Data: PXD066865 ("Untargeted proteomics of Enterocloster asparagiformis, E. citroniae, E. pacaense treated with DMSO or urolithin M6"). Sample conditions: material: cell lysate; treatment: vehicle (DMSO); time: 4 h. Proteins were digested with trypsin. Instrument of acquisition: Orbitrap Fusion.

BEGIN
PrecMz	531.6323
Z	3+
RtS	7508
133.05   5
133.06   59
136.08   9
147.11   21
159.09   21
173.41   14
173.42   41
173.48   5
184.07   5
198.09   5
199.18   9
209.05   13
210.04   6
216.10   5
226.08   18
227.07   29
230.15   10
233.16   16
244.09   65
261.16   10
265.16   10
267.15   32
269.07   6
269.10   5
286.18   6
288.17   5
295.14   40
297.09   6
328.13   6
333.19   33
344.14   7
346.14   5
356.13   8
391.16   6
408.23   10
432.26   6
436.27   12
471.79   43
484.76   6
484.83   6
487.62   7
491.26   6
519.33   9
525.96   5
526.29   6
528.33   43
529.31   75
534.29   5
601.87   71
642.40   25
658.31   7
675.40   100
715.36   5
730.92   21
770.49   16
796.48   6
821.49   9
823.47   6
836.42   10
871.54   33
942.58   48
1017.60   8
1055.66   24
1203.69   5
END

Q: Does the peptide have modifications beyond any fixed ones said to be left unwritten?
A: No, nothing to report.

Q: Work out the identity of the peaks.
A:
y1 +K: 147.11
y2 +W: 333.19
y3 +V: 432.26
y4 +P: 529.31
y4 2+: 265.16
y5 +L: 642.40
y6 +K: 770.49
y7 +T: 871.54
y7 2+: 436.27
y8 +A: 942.58
y8 2+: 471.79
y9 +L: 1055.66
y9 2+: 528.33
y10 2+ +F: 601.87
y11 2+ +F: 675.40
b2 +DQ: 244.09
b3 +F: 391.16
y9-H2O 2+: 519.33
y12-NH3 2+: 730.92
b2-H2O: 226.08
b2-NH3: 227.07
a2: 216.10
precursor-NH3 3+: 525.96
internal TK: 230.15
internal FL-CO: 233.16
internal FL: 261.16
internal FF-CO: 267.15
internal LAT: 286.18
internal FF: 295.14
internal FFL: 408.23
immonium W: 159.09
precursor-NH3 3+ isotope: 526.29

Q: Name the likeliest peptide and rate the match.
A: DQFFLATKLPVWK, probability 0.99

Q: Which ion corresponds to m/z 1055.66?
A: The ion at m/z 1055.66 is y9, corresponding to the last 9 residues (LATKLPVWK), charge 1+.

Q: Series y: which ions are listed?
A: y1, y2, y3, y4, y5, y6, y7, y8, y9, y10 and y11.

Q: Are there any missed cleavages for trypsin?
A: The missed-cleavage count is 1, with no cut after K8.